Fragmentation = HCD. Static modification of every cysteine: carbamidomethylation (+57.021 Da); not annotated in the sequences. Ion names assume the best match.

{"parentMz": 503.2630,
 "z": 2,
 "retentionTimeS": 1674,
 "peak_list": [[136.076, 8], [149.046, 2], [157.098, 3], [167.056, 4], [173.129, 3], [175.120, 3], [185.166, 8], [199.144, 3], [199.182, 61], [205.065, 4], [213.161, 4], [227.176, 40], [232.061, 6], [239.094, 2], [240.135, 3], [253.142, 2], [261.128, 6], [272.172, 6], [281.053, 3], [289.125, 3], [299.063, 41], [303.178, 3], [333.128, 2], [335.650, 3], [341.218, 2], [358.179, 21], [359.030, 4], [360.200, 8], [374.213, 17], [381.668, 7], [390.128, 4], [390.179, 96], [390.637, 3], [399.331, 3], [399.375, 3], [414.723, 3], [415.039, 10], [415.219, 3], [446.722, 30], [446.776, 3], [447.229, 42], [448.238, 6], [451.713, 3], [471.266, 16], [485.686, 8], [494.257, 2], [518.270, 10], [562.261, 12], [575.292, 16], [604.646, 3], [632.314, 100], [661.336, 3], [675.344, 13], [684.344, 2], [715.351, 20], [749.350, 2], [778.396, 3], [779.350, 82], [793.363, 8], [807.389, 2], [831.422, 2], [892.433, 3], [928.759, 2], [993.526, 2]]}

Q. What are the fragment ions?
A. y(1) +R 175.120, y(3) +GA 303.178, y(4) +G 360.200, y(5) +S 447.229, y(6) +A 518.270, y(7) +G 575.292, y(8) +G 632.314, y(9) +M(+15.99) 779.350, y(9)++ 390.179, y(10) +L 892.433, y(10)++ 446.722, b(2) +LL 227.176, b(3) +M(+15.99) 374.213, y(9)-CH4SO 715.351, y(9)-CH4SO++ 358.179, y(9)-NH3++ 381.668, y(10)-CH4SO++ 414.723, a(2) 199.182, p-CH4SO++ 471.266, p-H2O++ 494.257, internal M(+15.99)G 205.065, internal LM(+15.99) 261.128

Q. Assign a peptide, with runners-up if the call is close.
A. LLM(+15.99)GGASGGAR [0.99]

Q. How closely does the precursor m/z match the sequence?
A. The computed m/z is 503.2609; the error is therefore +4.1 ppm.

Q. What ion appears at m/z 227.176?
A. That peak, m/z 227.176, is b(2): the first 2 residues (LL), charge 1+.